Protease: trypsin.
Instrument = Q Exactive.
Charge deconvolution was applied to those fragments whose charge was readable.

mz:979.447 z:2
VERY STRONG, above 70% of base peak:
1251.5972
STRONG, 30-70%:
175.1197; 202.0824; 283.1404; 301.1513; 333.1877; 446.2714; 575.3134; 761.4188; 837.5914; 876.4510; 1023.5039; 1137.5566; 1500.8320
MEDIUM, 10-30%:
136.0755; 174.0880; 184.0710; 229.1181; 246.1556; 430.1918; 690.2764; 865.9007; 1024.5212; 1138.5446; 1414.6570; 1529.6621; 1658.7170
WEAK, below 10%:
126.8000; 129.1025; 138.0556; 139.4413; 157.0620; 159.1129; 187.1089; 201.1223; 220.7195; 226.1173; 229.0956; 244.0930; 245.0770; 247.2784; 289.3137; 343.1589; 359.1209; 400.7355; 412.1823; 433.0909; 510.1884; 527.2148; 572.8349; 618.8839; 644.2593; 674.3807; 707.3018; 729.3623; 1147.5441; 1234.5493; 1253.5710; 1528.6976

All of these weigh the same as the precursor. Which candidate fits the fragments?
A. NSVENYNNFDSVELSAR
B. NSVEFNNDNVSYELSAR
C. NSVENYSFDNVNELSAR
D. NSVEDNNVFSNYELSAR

(A)
The b and y ions that match come to 17 for A, 9 for B, 12 for C and 9 for D.

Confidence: 0.99
Fragment assignments: imm Y at 136.08, internal SV-CO at 159.11, a2 at 174.09, y1 at 175.12, b2-H2O at 184.07, internal SV at 187.11, internal LS at 201.12, b2 at 202.08, internal VE at 229.12, internal EN at 244.09, y2 at 246.16, b3-H2O at 283.14, b3 at 301.15, y3 at 333.19, internal VEN at 343.16, b4-H2O at 412.18, b4 at 430.19, y4 at 446.27, b5-NH3 at 527.21, y5 at 575.31, y6 at 674.38, b6-NH3 at 690.28, b6 at 707.30, y7 at 761.42, y8 at 876.45, y9 at 1023.50, y10 at 1137.56, y11 at 1251.60, y12 at 1414.66, y13 at 1528.70